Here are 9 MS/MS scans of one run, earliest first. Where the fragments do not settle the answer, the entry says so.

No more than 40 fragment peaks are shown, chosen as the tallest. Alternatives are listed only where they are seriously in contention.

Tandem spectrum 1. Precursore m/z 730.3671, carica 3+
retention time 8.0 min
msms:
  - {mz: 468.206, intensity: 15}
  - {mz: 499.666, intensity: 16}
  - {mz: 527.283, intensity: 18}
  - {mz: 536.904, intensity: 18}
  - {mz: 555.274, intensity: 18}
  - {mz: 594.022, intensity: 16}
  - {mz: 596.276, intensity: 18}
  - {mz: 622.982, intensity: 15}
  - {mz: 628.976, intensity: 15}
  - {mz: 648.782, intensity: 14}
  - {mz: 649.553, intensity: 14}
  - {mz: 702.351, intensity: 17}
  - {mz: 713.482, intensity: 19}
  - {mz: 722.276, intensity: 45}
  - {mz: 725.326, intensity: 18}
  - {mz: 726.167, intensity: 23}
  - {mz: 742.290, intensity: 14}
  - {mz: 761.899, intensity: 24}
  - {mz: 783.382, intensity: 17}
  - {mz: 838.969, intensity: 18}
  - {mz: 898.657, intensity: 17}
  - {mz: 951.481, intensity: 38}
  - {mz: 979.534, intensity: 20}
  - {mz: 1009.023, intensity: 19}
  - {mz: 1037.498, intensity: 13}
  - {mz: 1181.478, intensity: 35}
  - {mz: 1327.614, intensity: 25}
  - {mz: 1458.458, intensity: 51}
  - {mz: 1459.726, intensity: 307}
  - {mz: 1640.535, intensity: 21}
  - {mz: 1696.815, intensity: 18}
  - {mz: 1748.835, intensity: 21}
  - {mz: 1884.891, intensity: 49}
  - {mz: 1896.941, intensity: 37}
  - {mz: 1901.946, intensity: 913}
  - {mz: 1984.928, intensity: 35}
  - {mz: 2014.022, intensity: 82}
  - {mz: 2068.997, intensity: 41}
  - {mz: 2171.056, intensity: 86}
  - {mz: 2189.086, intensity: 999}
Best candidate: SSLPSENHKETAKSKSKETT
Confidence: 60%
Lower-ranked matches: GEPGIPGYRGLEGQPGPSGLPGP (confidence 5%)
Different peptides fit this precursor.
Interpreted peaks for the first candidate:
979.534,y9
1901.946,y17
951.481,y17^2
555.274,b10^2
1884.891,y17-NH3
2189.086,precursor

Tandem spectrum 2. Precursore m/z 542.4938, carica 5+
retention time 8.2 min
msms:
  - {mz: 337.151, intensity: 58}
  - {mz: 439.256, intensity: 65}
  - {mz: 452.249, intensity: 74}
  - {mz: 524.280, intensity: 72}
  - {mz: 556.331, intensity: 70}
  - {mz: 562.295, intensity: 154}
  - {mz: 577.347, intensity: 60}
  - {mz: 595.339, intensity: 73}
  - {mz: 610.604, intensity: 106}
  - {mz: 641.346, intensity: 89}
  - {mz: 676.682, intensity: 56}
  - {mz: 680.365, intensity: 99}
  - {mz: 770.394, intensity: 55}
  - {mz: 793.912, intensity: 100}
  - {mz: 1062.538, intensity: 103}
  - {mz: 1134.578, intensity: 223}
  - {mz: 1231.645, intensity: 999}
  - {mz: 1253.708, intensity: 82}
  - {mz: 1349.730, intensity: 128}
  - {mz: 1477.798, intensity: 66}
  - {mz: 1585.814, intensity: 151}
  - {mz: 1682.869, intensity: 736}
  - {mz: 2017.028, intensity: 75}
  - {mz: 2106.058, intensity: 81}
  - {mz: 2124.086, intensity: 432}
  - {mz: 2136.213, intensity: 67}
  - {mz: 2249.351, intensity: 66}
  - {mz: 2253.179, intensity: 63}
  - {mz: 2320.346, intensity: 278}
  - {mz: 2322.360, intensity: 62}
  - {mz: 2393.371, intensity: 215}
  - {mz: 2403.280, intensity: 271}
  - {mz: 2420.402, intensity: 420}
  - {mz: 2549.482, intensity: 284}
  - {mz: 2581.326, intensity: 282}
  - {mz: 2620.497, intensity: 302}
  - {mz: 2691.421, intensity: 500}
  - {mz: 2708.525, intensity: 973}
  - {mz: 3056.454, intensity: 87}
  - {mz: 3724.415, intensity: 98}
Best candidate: KKAKEPSEKPPEKPSKSERVRGES
Confidence: 90%
Mods: none; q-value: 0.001; Residues the ladder does not order: K1-E5, P6-K9, P11-E12, K13-P14, K16-S24
Interpreted peaks:
524.280,y9^2
1134.578,y10
680.365,y12^2
1585.814,y14
1682.869,y15
2124.086,y19
1062.538,y19^2
1349.730,b12
2106.058,y19-H2O
452.249,int. EKPP

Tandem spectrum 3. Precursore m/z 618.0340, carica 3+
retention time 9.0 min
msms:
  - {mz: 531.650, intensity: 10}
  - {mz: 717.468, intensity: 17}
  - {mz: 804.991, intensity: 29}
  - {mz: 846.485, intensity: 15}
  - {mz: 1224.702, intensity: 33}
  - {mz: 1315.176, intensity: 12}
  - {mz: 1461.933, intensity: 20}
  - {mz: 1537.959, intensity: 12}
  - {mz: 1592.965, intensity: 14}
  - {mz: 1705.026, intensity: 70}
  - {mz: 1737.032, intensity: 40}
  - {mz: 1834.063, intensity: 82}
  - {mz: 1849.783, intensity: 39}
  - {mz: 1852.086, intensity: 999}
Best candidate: DKAGKKHLKEKISKLE
Confidence: 90%
Mods: none; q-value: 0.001; Residues the ladder does not order: G4-K6, H7-K9, K11-L15
Interpreted peaks:
717.468,y6
846.485,y7
1224.702,y10
1537.959,y13
804.991,y14^2
1737.032,y15
1705.026,b15
1852.086,precursor

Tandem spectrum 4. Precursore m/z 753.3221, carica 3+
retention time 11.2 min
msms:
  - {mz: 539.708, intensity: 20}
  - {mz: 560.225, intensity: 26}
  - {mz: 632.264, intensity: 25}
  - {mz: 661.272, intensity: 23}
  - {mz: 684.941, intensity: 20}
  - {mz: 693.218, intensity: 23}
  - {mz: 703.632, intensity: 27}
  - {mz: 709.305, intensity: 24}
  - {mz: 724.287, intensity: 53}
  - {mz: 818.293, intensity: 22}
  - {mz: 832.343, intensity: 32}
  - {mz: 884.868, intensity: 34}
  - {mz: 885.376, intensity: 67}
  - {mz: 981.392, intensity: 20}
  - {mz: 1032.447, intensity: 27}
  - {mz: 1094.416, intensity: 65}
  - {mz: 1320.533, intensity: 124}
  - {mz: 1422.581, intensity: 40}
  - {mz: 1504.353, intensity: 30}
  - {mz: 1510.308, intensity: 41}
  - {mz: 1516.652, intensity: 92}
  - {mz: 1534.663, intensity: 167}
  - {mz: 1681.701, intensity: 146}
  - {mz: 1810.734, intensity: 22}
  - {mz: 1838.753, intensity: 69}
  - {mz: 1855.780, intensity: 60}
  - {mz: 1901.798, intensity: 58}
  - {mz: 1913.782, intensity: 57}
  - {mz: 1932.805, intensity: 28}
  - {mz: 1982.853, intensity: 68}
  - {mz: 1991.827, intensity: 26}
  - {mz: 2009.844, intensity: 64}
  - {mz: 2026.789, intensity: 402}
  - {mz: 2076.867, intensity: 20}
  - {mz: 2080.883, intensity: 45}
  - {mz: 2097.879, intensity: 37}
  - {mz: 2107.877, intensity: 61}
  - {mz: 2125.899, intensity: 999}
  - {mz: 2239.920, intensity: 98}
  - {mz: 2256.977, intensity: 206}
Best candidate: SHPQKDDGDNPETIM[+15.9949]SSGNVN
Confidence: 90%
Mods: oxidation on M15; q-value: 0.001; Residues the ladder does not order: S1-E12, T13-I14, G18-V20
Interpreted peaks:
724.287,y7
1320.533,b12
1534.663,b14
1681.701,b15
884.868,b16^2
1855.780,b17
2125.899,b20
560.225,y6-NH3
1516.652,b14-H2O
832.343,b15-H2O^2
1838.753,b17-NH3
2107.877,b20-H2O
2097.879,a20
885.376,b16^2 iso1

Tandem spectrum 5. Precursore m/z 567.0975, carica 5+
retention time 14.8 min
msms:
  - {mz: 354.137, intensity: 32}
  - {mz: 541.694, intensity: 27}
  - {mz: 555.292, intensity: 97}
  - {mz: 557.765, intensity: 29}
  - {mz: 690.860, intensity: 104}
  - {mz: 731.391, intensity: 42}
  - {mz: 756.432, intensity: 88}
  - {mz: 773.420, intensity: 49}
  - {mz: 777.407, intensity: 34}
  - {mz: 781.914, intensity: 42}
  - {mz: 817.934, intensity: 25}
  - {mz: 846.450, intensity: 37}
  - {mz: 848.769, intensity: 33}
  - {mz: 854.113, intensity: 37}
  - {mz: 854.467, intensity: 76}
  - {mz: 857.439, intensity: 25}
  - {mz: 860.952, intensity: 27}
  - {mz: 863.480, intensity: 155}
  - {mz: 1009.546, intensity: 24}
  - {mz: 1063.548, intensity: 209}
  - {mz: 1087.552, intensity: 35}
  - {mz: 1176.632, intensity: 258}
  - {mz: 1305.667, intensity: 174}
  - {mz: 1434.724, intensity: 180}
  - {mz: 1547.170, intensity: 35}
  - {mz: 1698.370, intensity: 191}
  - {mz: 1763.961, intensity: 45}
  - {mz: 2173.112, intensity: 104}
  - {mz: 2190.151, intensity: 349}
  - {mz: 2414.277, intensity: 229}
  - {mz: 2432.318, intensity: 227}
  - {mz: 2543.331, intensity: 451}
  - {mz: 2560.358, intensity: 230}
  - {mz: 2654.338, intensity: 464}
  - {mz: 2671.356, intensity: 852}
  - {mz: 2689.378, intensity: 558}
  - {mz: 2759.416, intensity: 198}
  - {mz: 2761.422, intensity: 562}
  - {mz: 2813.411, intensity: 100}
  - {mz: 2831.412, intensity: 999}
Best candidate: AAEQNKEAIRSAKEEIAEYRRQLQ
Confidence: 99%
Mods: none; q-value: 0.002; Residues the ladder does not order: E7-R10, S11-A12, A17-E18, Y19-Q24
Interpreted peaks:
863.480,y6
1063.548,y8
1176.632,y9
1305.667,y10
1434.724,y11
781.914,y12^2
860.952,y14^2
2190.151,y18
773.420,y19^3
2432.318,y20
2560.358,y21
854.113,y21^3
2689.378,y22
846.450,y6-NH3
2173.112,y18-NH3
2414.277,y20-H2O
2543.331,y21-NH3
2671.356,y22-H2O
690.860,b13-NH3^2

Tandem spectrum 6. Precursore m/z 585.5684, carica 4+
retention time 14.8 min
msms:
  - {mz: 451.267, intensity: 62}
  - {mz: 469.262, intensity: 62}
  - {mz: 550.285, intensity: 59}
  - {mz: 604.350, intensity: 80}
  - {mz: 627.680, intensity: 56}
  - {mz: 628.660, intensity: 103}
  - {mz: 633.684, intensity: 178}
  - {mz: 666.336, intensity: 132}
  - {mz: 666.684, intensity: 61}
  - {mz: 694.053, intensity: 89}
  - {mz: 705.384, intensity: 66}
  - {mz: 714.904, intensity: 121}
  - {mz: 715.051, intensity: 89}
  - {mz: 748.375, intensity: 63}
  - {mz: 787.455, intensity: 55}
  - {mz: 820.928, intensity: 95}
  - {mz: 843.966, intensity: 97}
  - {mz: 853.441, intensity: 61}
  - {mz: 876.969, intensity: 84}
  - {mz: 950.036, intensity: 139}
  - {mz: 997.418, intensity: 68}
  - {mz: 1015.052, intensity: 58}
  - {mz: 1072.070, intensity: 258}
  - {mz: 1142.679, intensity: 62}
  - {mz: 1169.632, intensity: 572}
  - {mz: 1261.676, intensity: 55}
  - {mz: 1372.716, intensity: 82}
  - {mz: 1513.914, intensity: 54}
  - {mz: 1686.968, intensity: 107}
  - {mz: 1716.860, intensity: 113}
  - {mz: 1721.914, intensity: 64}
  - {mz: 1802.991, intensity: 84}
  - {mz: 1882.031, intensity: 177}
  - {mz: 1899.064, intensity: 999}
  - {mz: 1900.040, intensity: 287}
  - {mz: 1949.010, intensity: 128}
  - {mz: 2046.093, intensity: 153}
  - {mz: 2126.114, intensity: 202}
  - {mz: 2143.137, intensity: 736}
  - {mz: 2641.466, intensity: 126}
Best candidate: PVPM[+15.9949]PDLKNVRSKIGSTENLK
Confidence: 90%
Mods: oxidation on M4; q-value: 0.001; Residues the ladder does not order: P1-V2, P5-D6, K8-I14, G15-N19, L20-K21
Interpreted peaks:
748.375,y7
787.455,y14^2
1686.968,y15
843.966,y15^2
1899.064,y17
950.036,y17^2
633.684,y17^3
2046.093,y18
2143.137,y19
1072.070,y19^2
715.051,y19^3
694.053,b19^3
714.904,y13-NH3^2
1882.031,y17-NH3
1015.052,y18-NH3^2
2126.114,y19-NH3
1949.010,b18-NH3
1900.040,y17 iso1

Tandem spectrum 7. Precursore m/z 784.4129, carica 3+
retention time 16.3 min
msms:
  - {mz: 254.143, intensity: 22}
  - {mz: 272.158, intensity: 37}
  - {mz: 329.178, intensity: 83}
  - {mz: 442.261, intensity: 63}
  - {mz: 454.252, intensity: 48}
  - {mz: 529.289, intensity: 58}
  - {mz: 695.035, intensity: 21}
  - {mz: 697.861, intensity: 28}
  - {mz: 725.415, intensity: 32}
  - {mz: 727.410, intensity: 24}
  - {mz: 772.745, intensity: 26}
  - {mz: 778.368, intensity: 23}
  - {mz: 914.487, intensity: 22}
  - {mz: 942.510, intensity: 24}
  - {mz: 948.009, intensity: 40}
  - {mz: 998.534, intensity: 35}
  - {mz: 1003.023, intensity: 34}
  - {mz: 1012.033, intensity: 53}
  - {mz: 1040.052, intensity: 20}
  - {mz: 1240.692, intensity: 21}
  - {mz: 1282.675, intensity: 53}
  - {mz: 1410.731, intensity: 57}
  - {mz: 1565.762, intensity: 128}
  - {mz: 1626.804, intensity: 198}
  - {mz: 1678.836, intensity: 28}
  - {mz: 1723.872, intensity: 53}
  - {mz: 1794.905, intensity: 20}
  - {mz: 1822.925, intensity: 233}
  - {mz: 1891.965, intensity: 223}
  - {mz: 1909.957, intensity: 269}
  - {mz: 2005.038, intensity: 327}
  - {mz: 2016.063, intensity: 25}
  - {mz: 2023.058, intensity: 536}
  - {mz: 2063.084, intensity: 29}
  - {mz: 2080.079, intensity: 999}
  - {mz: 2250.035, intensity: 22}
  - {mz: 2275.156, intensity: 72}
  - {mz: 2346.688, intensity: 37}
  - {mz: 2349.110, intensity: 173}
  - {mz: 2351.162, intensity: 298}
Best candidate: GLGPKRM[+15.9949]LDAQVQTDPVSIGPVG
Confidence: 90%
Mods: oxidation on M7; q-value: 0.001; Residues the ladder does not order: G1-V12, T14-D15, P21-G23
Interpreted peaks:
272.158,y3
329.178,y4
442.261,y5
529.289,y6
725.415,y8
1282.675,b12
1410.731,b13
1626.804,b15
1723.872,b16
1822.925,b17
1909.957,b18
2023.058,b19
1012.033,b19^2
2080.079,b20
254.143,y3-H2O
1678.836,y17-CH4SO
1891.965,b18-H2O
2005.038,b19-H2O
1003.023,b19-H2O^2
2016.063,b20-CH4SO

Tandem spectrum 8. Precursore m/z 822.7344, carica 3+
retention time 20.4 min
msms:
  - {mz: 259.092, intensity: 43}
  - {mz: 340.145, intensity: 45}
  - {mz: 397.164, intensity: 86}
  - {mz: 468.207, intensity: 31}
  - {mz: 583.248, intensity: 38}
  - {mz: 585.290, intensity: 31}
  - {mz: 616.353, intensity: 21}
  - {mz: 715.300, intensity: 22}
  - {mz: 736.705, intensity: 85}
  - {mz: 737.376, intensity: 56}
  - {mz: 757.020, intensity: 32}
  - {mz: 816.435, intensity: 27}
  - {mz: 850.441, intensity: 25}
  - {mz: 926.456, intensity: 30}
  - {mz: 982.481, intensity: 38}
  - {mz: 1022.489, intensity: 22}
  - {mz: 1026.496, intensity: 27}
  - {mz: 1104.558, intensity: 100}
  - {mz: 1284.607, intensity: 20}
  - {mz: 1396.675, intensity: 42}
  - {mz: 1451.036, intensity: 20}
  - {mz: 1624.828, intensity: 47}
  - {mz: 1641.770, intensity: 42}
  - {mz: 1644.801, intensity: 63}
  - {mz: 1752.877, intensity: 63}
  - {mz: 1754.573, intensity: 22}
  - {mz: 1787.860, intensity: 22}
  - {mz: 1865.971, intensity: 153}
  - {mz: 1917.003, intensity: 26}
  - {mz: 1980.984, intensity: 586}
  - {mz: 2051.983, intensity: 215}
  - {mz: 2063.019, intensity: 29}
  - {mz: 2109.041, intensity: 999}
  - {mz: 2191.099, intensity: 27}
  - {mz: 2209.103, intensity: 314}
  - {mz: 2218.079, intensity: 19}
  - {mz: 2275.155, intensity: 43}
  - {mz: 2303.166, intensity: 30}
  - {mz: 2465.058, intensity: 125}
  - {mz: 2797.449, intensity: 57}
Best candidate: EEVGADLEQVEVLQKKFDDFQ
Confidence: 90%
Mods: none; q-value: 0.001; Residues the ladder does not order: G4-A5, E8-Q21
Interpreted peaks:
1752.877,y14
1865.971,y15
1980.984,y16
2109.041,y18
1104.558,y19^2
736.705,y19^3
259.092,b2
982.481,y16-NH3^2
2191.099,y19-NH3
340.145,b3-H2O
397.164,b4-H2O
468.207,b5-H2O

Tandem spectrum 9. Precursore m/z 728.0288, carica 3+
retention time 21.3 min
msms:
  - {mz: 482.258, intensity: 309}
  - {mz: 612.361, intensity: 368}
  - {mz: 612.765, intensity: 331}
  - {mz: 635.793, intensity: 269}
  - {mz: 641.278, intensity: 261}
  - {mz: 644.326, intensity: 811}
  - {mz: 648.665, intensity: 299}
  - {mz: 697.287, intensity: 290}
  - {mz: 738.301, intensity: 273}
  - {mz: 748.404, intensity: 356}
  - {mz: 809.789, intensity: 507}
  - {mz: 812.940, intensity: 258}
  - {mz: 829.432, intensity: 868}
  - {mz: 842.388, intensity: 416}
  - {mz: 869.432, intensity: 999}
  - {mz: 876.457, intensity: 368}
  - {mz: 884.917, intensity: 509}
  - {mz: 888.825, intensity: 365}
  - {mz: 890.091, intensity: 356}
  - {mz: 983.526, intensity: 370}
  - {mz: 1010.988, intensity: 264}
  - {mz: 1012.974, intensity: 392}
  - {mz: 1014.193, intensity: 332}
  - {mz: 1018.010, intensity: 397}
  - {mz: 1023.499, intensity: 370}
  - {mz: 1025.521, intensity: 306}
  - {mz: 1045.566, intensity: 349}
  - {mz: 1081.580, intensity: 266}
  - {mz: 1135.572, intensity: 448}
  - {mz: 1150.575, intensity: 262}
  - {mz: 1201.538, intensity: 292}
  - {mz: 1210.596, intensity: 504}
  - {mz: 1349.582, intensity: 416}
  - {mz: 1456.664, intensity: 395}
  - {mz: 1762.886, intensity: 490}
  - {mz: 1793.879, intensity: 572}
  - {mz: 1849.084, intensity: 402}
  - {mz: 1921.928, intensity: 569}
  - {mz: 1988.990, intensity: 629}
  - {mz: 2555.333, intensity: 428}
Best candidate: REASSLPQLVEM[+15.9949]IADHQIE
Confidence: 90%
Mods: oxidation on M12; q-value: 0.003; Residues the ladder does not order: R1-L6, P7-Q8, L9-V10, M12-A14, D15-H16
Interpreted peaks:
641.278,y5
644.326,b6
869.432,b8
1081.580,b10
1210.596,b11
1793.879,b16
1921.928,b17
1018.010,b18^2

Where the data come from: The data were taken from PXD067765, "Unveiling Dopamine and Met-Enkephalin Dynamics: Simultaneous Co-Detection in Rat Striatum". The sample was taken from Rattus norvegicus. Fast-scan cyclic voltammetry at carbon microelectrodes was used to co-detect dopamine and met-enkephalin release in rat striatal slices under electrical stimulation of varying parameters. Peptides released from slices were captured on C18 microbeads and analysed by mass spectrometry to validate the enkephalin signals. No protease step here; the peptides were measured undigested. Instrument = timsTOF Pro 2.